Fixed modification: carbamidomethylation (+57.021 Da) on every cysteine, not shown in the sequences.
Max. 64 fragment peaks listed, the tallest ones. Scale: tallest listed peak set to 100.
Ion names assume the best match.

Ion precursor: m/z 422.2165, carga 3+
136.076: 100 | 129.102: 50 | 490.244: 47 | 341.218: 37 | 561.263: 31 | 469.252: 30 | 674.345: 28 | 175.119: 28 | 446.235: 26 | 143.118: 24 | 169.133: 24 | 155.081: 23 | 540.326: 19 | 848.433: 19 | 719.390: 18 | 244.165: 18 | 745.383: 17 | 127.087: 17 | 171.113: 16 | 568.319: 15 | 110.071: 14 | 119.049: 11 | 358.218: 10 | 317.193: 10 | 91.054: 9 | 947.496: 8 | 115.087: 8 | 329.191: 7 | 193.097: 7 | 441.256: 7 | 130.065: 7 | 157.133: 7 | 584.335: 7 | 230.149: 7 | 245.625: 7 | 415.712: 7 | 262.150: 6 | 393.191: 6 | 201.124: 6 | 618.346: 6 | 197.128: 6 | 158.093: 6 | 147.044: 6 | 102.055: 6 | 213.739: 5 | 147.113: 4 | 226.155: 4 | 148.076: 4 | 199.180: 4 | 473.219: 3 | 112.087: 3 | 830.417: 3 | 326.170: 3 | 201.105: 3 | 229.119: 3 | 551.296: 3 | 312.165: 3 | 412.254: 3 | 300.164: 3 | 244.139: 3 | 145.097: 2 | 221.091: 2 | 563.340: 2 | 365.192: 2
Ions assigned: imm(E) 102.055, imm(R-NH3) 112.087, imm(Y) 136.076, y1-NH3+ 158.093, y1+ 175.119, a2+ 193.097, b2+ 221.091, y2-H2O+ 244.139, y4++ 245.625, y2+ 262.150, internal PVE 326.170, y3+ 393.191, y7-H2O++ 415.712, y4-NH3+ 473.219, y4+ 490.244, y10++ 551.296, y5+ 618.346, y6+ 719.390, y7-H2O+ 830.417, y7+ 848.433, y8+ 947.496
Candidate sequences: {"YGPVETKPMSR": "near certain"}
Mods: none
Formula: C55H89N15O17S
Explained intensity: 35%
Bond coverage: 10 of 10
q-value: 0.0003
From protein: Dihydrolipoamide acetyltransferase component of pyruvate dehydrogenase complex (SAMN04488557_0382, A0A1I7MUY8)
Likely interfering peptide: RSPQVITAAPPK, charge 3, m/z 422.25; its peaks: y1+ 147.113, y2+ 244.165, y3+ 341.218, y4+ 412.254, b4+ 469.252, b5+ 568.319, y6+ 584.335

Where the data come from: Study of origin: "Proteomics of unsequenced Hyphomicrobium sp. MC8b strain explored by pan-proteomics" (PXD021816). Sample: Hyphomicrobium sp. MC8b. Recorded for this sample: strain: MC8b; material: cells; medium: mineral minimal medium; time: exponential phase; genome: PRJEB40967. Protease used: trypsin. Run on Q Exactive HF.